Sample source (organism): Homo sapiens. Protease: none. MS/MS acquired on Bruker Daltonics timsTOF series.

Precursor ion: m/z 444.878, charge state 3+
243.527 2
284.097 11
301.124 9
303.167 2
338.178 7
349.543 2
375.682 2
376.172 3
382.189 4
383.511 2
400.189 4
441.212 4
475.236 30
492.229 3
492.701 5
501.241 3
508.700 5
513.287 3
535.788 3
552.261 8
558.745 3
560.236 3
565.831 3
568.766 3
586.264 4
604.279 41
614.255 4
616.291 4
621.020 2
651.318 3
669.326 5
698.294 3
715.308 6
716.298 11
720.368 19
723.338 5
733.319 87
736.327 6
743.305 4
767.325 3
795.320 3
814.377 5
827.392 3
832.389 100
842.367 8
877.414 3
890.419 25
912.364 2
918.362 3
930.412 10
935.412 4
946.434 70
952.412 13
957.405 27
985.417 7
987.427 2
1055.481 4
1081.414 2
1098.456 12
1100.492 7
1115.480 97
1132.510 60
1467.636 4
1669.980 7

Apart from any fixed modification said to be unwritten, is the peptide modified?
Nope.

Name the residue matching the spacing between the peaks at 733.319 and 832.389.
The observed gap, 99.070, agrees with the residue mass of valine (V), 99.068.

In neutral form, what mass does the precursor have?
Result 1331.612 Da; calc: (m/z − 1.00728) × 3.

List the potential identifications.
  TVWNVEEHRY 0.99

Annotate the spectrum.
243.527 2 ?
284.097 11 ?
301.124 9 WN internal
303.167 2 ?
338.178 7 y2
349.543 2 ?
375.682 2 ?
376.172 3 ?
382.189 4 ?
383.511 2 ?
400.189 4 VWN internal
441.212 4 ?
475.236 30 y3
492.229 3 ?
492.701 5 ?
501.241 3 b4
508.700 5 ?
513.287 3 ?
535.788 3 ?
552.261 8 ?
558.745 3 ?
560.236 3 ?
565.831 3 ?
568.766 3 ?
586.264 4 y4-18
604.279 41 y4
614.255 4 ?
616.291 4 y9^2
621.020 2 ?
651.318 3 ?
669.326 5 ?
698.294 3 ?
715.308 6 y5-18
716.298 11 y5-17
720.368 19 ?
723.338 5 ?
733.319 87 y5
736.327 6 ?
743.305 4 ?
767.325 3 ?
795.320 3 ?
814.377 5 y6-18
827.392 3 ?
832.389 100 y6
842.367 8 ?
877.414 3 ?
890.419 25 ?
912.364 2 ?
918.362 3 ?
930.412 10 ?
935.412 4 ?
946.434 70 y7
952.412 13 ?
957.405 27 ?
985.417 7 ?
987.427 2 ?
1055.481 4 ?
1081.414 2 ?
1098.456 12 ?
1100.492 7 ?
1115.480 97 y8-17
1132.510 60 y8
1467.636 4 ?
1669.980 7 ?

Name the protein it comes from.
Protein O-mannosyl-transferase 1 (POMT1, Q9Y6A1), residues 506 to 515.